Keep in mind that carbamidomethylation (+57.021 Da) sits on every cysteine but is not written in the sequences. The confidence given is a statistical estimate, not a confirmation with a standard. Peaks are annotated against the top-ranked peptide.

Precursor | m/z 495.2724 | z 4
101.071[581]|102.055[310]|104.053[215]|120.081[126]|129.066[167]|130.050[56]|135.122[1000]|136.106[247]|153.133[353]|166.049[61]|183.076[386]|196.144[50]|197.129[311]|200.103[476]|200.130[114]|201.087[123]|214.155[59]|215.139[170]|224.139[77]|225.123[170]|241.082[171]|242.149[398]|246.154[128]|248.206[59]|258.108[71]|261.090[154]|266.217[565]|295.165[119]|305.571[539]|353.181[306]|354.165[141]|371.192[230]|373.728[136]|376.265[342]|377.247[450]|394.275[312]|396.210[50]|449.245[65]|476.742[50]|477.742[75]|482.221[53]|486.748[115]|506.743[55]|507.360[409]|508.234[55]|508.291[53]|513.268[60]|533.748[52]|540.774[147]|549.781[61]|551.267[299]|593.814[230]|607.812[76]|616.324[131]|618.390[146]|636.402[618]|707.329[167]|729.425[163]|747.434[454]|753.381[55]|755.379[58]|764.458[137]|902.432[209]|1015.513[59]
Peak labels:
  153.133 y1
  266.217 y2
  394.275 y3
  507.360 y4
  636.402 y5
  764.458 y6
  200.103 b2
  449.245 b4
  225.123 b4++
  707.329 b6
  354.165 b6++
  486.748 b8++
  551.267 b9++
  607.812 b10++
  135.122 y1-H2O
  136.106 y1-NH3
  248.206 y2-H2O
  376.265 y3-H2O
  377.247 y3-NH3
  618.390 y5-H2O
  747.434 y6-NH3
  373.728 y6-H2O++
  183.076 b2-NH3
  477.742 b8-H2O++
  214.155 internal-IQ-CO
  242.149 internal-IQ
  258.108 internal-QE
  261.090 internal-ME
  353.181 internal-EIQ-H2O
  371.192 internal-EIQ
  508.234 internal-K(+6)DEE
  508.291 internal-K(+6)MEI
  101.071 imm Q
  102.055 imm E
  104.053 imm M
Leading candidate: AQK(+6)DEEK(+6)MEIQEIQLK(+6)
Assignment confidence: high, 99%
Not ruled out: n/a
Elemental formula: C65[13C]18H142N22O30S
Calculated mass: 1977.0587 Da
Precursor error: +0.9 ppm
Intensity explained: 73%
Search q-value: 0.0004
From protein: Tropomyosin alpha-1 chain (Tpm1, P58771)
Observed mass: 1977.060 Da
Order not shown by the fragments: A1-Q2, K3-D4, K7-M8

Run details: The sample comes from Mus musculus. Protease used: trypsin. The method of fragmentation was HCD.